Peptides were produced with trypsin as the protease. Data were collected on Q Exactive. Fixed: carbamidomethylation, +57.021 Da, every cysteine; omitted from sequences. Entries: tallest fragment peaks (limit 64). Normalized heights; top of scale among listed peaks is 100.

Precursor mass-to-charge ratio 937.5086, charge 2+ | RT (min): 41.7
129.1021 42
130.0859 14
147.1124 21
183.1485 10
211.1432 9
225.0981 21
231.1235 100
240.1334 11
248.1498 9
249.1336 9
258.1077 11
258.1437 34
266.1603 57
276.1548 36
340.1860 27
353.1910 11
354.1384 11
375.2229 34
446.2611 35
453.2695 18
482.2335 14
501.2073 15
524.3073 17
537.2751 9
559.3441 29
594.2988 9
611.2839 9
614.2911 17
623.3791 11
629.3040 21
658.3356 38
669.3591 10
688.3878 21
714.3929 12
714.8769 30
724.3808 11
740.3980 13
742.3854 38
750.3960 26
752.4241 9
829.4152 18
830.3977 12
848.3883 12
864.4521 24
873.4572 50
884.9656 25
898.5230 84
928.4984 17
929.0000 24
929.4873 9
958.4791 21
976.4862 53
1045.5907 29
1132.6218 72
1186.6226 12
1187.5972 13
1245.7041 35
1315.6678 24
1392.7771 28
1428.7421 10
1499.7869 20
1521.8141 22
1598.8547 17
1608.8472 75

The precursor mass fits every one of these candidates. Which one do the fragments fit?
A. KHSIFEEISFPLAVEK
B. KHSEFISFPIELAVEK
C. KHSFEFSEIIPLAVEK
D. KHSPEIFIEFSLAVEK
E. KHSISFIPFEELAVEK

B; KHSEFISFPIELAVEK. Counting the matched b and y ions gives 20 for A, 31 for B, 20 for C, 18 for D and 20 for E.

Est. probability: 99%
Assignments:
ion	m/z
y1-H2O	129.1021
y1-NH3	130.0859
y1	147.1124
int(PI-CO)	183.1485
int(PI)	211.1432
int(HS)	225.0981
b2-H2O	248.1498
b2-NH3	249.1336
y2-H2O	258.1437
b2	266.1603
y2	276.1548
int(PIE)	340.1860
b3	353.1910
int(HSE)	354.1384
y3	375.2229
y4	446.2611
int(PIEL)	453.2695
b4	482.2335
int(HSEF)	501.2073
int(PIELA)	524.3073
b9²⁺	537.2751
y5	559.3441
int(PIELAV)	623.3791
b5	629.3040
b11²⁺	658.3356
y6	688.3878
a6	714.3929
b12²⁺	714.8769
b6-H2O	724.3808
b6	742.3854
b13²⁺	750.3960
b7	829.4152
b15²⁺	864.4521
y15²⁺	873.4572
y8	898.5230
precursor-H2O²⁺	928.4984
precursor-H2O²⁺ iso1	929.0000
b8-H2O	958.4791
b8	976.4862
y9	1045.5907
y10	1132.6218
b10	1186.6226
y11	1245.7041
b11	1315.6678
y12	1392.7771
b12	1428.7421
b13	1499.7869
y13	1521.8141
b14	1598.8547
y14	1608.8472